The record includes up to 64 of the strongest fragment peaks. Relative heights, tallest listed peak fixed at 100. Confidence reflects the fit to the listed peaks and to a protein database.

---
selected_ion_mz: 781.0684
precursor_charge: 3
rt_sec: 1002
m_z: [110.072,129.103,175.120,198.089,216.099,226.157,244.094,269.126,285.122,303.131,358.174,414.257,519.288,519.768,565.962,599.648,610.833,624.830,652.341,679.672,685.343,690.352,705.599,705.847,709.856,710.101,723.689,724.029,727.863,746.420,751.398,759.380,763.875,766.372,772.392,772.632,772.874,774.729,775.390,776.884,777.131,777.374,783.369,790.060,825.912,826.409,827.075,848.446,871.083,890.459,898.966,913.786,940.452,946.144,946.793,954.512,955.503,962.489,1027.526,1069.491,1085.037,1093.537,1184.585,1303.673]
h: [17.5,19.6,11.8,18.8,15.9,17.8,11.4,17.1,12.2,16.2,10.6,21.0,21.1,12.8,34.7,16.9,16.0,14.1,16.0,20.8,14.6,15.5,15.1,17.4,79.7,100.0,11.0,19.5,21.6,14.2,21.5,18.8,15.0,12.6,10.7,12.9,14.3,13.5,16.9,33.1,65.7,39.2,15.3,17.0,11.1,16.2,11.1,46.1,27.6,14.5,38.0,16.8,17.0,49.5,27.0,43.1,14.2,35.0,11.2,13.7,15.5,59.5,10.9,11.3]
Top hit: GSSAMPHKKNPIMSENISGLSR
Confidence in the match: 90%
Modified residues: none
Calculated mass: 2340.1678 Da
Backbone bonds with an ion: 8 of 21
Neutral mass: 2340.183 Da
Order not shown by the fragments: G1-A4, P6-N10, P11-I12, S14-E15, N16-I17, S18-S21
Ion assignments:
  110.072 imm. H
  175.120 y(1)
  285.122 b(4)-H2O
  303.131 b(4)
  519.288 y(5)
  519.768 b(10)^2
  624.830 b(12)^2
  652.341 y(12)^2
  690.352 b(13)^2
  746.420 y(7)
  775.390 p-NH3^3
  954.512 y(17)^2
  962.489 y(9)
  1093.537 y(10)
  1303.673 y(12)

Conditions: Species of origin: Acididesulfobacillus acetoxydans. Experimental condition: strain: DSM 29876; material: cells; medium: anoxic basal medium with glycerol and yeast extract; time: mid-exponential phase; treatment: sulfate as electron acceptor (20 mM sulfate). Digestion of the proteins employed trypsin. Run on Orbitrap Exploris 480, fragmented with HCD.